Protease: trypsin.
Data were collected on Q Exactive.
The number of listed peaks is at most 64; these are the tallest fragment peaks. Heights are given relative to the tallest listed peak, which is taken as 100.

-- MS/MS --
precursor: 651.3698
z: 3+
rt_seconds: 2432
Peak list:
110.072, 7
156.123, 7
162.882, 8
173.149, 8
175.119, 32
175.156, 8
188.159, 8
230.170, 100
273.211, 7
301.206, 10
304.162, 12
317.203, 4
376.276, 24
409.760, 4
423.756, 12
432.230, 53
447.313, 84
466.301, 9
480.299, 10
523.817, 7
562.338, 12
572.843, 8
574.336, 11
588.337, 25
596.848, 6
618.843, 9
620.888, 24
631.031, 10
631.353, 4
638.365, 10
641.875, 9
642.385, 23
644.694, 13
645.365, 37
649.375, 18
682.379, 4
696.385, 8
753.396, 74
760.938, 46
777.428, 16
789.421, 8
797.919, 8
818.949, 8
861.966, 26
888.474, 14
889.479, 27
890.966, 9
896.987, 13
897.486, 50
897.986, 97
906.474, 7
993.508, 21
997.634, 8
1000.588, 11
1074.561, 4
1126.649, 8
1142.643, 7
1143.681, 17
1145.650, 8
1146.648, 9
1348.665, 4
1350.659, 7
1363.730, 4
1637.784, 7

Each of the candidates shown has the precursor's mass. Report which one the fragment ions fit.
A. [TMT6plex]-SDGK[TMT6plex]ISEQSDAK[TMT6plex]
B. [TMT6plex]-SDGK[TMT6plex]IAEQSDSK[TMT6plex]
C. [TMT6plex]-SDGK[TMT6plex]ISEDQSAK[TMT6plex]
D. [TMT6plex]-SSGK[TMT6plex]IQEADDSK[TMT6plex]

(A)
Matched ions (b and y): 15 for A, 7 for B, 13 for C and 4 for D.

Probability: 0.99
Marked peaks: 230.170 is tag ion; 447.313 is y2; 753.396 is b10(2+); 432.230 is b2; 760.938 is y10(2+); 645.365 is p-H2O(3+); 588.337 is b7(2+); 376.276 is y1; 993.508 is y7; 649.375 is y4; 777.428 is y5; 562.338 is y3; 423.756 is b4(2+); 480.299 is b5(2+); 523.817 is b6(2+); 906.474 is y6; 317.203 is b1